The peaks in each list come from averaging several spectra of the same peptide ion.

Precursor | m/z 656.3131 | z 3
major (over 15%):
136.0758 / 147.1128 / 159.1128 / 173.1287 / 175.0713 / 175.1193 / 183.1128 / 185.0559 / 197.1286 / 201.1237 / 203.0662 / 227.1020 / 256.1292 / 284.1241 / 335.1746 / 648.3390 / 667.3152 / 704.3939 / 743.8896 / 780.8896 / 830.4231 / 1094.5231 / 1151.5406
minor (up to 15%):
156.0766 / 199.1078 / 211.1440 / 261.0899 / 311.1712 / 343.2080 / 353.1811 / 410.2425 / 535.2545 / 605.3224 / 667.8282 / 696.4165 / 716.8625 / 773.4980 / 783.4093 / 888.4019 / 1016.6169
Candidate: DSVGAVVMGPY[Carbamidomethyl]ADLAEGMK (fairly high)
Modifications: carbamidomethylation on Y11
Chemical formula: C84H135N21O29S2
Calculated monoisotopic mass: 1965.9176 Da
Source protein: ATP synthase subunit alpha (atpA, P0ABB0)
Taxon: Escherichia coli
Order not fixed by the main ion series: D1-S2, V3-G9, P10-D13, A15-E16, G17-M18
Identified fragments:
imm(Y): 136.08
y(1): 147.11
a(2): 175.07
b(2)-H2O: 185.06
b(2): 203.07
b(3)-H2O: 284.12
y(3): 335.17
y(5): 535.25
y(6): 648.34
y(10): 1151.54

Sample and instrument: The sample was obtained from Escherichia coli. The fragments were produced by HCD.